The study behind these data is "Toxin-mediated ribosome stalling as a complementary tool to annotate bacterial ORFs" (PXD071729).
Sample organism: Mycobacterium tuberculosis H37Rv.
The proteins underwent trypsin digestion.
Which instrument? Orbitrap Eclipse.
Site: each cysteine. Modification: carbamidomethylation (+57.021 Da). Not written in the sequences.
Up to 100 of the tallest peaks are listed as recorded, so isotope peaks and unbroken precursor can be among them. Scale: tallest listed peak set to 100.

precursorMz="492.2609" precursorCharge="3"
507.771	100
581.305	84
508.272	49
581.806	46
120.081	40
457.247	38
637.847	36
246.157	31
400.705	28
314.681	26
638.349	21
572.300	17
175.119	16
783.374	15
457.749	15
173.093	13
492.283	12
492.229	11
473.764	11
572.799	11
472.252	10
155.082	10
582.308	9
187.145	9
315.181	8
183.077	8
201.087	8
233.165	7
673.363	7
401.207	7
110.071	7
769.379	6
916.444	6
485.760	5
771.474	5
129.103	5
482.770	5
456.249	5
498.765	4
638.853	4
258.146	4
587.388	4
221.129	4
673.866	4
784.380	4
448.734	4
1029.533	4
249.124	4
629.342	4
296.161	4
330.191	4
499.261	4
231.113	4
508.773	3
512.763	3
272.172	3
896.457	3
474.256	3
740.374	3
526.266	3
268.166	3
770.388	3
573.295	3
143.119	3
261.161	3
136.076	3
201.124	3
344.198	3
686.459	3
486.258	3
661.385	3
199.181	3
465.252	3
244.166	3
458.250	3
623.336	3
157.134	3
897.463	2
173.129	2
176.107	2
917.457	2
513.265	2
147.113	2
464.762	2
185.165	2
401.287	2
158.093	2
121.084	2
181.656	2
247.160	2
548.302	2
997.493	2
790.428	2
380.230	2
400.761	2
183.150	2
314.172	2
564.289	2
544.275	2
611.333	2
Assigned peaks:
120.081 immonium F
121.084 immonium F iso1
158.093 y1-NH3
173.093 a2
175.119 y1
183.077 b2-H2O
201.087 b2
221.129 int(FT-CO)
231.113 int(FT-H2O)
233.165 int(LF-CO)
246.157 y2
247.160 y2 iso1
249.124 int(FT)
261.161 int(LF)
296.161 b3-H2O
314.172 b3
314.681 y5++
315.181 y5++ iso1
400.705 y7++
401.207 y7++ iso1
448.734 y8-NH3++
457.247 y8++
457.749 y8++ iso1
458.250 y8++ iso2
472.252 y4
498.765 y9-H2O++
499.261 y9-NH3++
507.771 y9++
508.272 y9++ iso1
508.773 y9++ iso2
544.275 b5-H2O
572.300 y10-H2O++
572.799 y10-H2O++ iso1
581.305 y10++
581.806 y10++ iso1
582.308 y10++ iso2
611.333 y5-NH3
637.847 y11++
638.349 y11++ iso1
638.853 y11++ iso2
673.363 y12++
673.866 y12++ iso1
783.374 y7-NH3
784.380 y7-NH3 iso1
896.457 y8-NH3
897.463 y8-NH3 iso1
Top candidate: EALFTLGDRPEAR - 99%
Formula: C64H103N19O21
Matched intensity: 77%
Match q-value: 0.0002
Protein match: FO synthase (fbiC, P9WP77)
Residues: 142-154
Organism: Mycobacterium tuberculosis
Neutral mass: 1473.761 Da
Stretches of unproven order: G7-D8, P10-E11